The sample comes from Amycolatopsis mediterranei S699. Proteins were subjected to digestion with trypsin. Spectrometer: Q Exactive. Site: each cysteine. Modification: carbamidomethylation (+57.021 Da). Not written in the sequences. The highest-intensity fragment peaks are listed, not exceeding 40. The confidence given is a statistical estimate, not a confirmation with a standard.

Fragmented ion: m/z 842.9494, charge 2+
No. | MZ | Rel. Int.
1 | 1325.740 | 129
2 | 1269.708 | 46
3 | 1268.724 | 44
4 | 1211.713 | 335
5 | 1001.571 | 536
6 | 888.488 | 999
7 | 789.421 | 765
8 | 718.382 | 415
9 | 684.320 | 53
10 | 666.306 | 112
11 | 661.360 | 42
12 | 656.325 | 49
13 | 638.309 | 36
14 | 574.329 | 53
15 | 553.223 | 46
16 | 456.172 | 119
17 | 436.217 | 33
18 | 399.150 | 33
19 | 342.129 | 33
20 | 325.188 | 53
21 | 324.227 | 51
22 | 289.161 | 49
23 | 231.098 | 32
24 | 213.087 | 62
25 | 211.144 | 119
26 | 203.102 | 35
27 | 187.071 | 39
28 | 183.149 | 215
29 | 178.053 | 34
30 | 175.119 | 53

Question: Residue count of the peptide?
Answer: Peptide length = 17 residues.

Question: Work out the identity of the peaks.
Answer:
ion	m/z
y1	175.119
y2	289.161
y5	574.329
y6	661.360
y7	718.382
y8	789.421
y9	888.488
y10	1001.571
y12	1211.713
y13	1268.724
y14	1325.740
b2	231.098
b7	684.320
b2-H2O	213.087
b3-H2O	342.129
b4-H2O	399.150
b5-H2O	456.172
b6-H2O	553.223
b7-H2O	666.306
a2	203.102
a7	656.325
internal-PI-CO	183.149
internal-EG	187.071
internal-PI	211.144
internal-PII	324.227
internal-GGPI	325.188

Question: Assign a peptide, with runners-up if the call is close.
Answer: ETEGGPIIVAGSATLNR
Confidence: 99%

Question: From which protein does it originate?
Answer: Bacterial bifunctional deaminase-reductase C-terminal domain-containing protein (RAM_17445, A0A9R0NWK7), residues 117 to 133.

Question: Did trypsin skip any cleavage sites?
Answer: It has none.